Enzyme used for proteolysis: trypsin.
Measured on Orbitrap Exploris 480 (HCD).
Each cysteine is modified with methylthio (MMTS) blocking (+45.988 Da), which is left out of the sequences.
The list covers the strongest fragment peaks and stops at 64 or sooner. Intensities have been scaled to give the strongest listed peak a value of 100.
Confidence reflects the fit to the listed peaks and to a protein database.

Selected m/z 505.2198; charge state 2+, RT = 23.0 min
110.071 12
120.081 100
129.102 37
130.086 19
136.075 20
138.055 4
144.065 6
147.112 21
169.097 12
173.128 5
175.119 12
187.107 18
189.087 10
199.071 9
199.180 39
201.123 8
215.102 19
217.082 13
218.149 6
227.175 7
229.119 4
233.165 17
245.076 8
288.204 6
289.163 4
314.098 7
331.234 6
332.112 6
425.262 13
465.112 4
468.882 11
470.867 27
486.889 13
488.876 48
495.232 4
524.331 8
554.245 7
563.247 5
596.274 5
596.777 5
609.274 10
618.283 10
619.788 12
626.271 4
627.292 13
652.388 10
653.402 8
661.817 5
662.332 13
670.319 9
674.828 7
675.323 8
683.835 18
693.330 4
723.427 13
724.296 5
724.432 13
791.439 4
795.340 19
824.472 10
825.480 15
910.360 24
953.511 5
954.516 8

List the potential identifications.
VDADCELAK (0.99)

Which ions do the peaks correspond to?
129.102,y1-H2O+
130.086,y1-NH3+
147.112,y1+
187.107,a2+
201.123,y2-NH3+
215.102,b2+
218.149,y2+
331.234,y3+
609.274,y5+
724.296,y6+
795.340,y7+
910.360,y8+

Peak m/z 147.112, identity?
m/z 147.112: y1+, the last residue (K), charge 1+.

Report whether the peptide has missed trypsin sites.
The peptide contains none.